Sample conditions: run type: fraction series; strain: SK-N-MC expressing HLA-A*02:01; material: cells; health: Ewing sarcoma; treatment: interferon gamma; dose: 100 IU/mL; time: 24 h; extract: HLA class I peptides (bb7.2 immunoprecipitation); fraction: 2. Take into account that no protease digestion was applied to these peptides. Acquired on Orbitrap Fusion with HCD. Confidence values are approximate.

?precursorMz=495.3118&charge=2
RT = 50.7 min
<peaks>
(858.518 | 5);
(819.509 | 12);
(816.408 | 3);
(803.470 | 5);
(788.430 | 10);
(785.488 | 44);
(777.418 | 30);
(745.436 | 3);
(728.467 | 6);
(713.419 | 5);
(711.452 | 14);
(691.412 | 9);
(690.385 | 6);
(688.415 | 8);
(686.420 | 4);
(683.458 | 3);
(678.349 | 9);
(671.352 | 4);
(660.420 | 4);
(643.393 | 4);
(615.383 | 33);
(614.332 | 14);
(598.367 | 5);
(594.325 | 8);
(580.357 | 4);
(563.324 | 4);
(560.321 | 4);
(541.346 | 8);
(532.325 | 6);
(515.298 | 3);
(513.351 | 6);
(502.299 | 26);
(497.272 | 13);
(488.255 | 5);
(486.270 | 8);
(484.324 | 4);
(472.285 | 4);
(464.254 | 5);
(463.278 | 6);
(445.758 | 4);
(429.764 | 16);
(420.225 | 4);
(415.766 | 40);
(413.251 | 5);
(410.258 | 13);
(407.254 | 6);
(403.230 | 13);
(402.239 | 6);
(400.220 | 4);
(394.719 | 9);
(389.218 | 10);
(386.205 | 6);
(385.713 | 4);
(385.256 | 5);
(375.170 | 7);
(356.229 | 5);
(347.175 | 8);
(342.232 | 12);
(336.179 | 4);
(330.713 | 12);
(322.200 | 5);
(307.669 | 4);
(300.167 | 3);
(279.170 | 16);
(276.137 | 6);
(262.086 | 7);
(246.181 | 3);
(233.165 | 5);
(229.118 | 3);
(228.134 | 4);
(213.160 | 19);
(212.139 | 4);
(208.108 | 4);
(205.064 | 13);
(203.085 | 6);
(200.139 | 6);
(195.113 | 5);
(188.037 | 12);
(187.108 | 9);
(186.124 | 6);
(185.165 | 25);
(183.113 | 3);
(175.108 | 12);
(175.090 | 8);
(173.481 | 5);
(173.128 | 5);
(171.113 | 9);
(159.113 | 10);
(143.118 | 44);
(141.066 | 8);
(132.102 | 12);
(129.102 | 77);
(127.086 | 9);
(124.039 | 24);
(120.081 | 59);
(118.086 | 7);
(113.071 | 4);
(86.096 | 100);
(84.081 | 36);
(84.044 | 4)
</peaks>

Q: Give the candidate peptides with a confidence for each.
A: {"GLKGKNIFL": "99%"}

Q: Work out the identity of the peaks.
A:
84.081 imm K-17
86.096 imm L/I
120.081 imm F
132.102 y1
143.118 a2
171.113 b2
279.170 y2
300.167 int GKN
356.229 b4
410.258 y7^2
413.251 int GKNI
429.764 b8^2
484.324 b5
580.357 b6-18
598.367 b6
683.458 a7
691.412 y6
711.452 b7
819.509 y7
858.518 b8
Probably mixed in: AMPPPPPQGV, charge 2, m/z 495.76; its peaks: y1 118.086, y2 175.108, b2 203.085, y4 400.220, y5 497.272, y6 594.325, y8 788.430, b8 816.408